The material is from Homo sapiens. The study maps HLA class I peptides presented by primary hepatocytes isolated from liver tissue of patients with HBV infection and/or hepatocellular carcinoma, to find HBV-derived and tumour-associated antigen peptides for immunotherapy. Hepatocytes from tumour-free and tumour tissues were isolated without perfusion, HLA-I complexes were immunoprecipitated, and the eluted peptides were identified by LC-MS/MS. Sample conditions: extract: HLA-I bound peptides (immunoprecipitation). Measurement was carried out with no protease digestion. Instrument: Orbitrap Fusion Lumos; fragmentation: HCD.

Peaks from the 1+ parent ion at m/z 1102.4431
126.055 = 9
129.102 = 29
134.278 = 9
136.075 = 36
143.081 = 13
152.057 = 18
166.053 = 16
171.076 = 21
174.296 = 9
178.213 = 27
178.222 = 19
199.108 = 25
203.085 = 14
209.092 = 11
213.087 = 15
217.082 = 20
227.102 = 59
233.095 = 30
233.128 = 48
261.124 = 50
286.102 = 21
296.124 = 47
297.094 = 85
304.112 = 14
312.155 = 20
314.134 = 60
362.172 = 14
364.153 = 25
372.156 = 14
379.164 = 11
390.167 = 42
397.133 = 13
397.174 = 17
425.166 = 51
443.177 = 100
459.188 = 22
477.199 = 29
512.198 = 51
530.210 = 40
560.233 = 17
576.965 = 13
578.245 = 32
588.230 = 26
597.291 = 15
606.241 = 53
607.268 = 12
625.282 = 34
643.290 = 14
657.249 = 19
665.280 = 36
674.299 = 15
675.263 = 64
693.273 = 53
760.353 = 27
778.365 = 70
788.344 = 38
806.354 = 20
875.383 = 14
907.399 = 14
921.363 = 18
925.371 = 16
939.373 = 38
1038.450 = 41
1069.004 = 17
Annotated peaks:
int PESE 443.18
y2 297.09
a7 778.37
b6-H2O 675.26
int PES 314.13
b6 693.27
b5 606.24
b2 261.12
a2 233.13
int PES-H2O 296.12
b3 390.17
parent-CH4SO 1038.45
int PESES 530.21
y8 939.37
b7-H2O 788.34
imm. Y 136.08
a6 665.28
a5 578.25
y2-CH4SO 233.10
b4 477.20
b5-H2O 588.23
b4-H2O 459.19
int SES-H2O 286.10
b7 806.35
y8-H2O 921.36
y1 166.05
int SES 304.11
y8-CH4SO 875.38
int PESESI 643.29
a3 362.17
Likeliest peptide: YPESESIMM[+15.9949]
Reliability: 50%
Next best: YPESESIM[+15.9949]M [50%]
The doubt is over which residue is modified.
Protein's organism: Homo sapiens